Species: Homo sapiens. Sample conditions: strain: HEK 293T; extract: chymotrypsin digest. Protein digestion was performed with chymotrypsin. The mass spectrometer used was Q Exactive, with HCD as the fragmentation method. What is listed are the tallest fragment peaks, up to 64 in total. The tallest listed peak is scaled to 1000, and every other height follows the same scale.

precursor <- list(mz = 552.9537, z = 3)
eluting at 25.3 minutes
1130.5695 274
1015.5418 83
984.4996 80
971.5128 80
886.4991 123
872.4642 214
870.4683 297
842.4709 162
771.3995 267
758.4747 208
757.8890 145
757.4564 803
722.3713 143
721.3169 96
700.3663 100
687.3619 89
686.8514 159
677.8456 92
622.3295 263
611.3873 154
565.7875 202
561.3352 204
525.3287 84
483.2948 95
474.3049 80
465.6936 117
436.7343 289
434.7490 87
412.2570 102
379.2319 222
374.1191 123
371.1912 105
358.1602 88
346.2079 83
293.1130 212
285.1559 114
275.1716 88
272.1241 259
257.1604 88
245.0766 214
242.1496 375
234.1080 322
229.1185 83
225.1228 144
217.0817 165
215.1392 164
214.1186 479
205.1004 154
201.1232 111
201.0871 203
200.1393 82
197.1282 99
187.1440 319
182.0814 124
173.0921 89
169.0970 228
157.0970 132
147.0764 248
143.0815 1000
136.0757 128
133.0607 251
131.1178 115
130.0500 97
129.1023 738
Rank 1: AAAAEIDEEPVSKAKQ, probability 99%
Modifications: none
Molecular formula: C70H117N19O27
Calculated mass: 1655.8366 Da
Error: +1.6 ppm
Cleavages seen: 13 of 15
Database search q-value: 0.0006
Organism: Homo sapiens
Measured neutral mass: 1655.839 Da
Peptide ends: one end was not made by the enzyme
Stretches of unproven order: P10-V11
Peak labels:
m/z 143.0815: b2
m/z 757.4564: y7
m/z 214.1186: b3
m/z 1130.5695: y10
m/z 622.3295: y11++
m/z 272.1241: int(AAE)
m/z 147.0764: y1
m/z 379.2319: y7++
m/z 561.3352: y5
m/z 565.7875: y10++
m/z 686.8514: y12++
m/z 611.3873: int(PVSKAK)
m/z 757.8890: y14++
m/z 722.3713: y13++
m/z 886.4991: y8
m/z 374.1191: int(DEE)
m/z 285.1559: b4
m/z 412.2570: int(PVSK)
m/z 130.0500: y1-NH3
m/z 483.2948: int(PVSKA)
m/z 677.8456: y12-H2O++
m/z 358.1602: int(EID)
m/z 257.1604: y2-H2O
m/z 275.1716: y2
m/z 434.7490: y8-H2O++
m/z 346.2079: y3
m/z 1015.5418: y9
m/z 474.3049: y4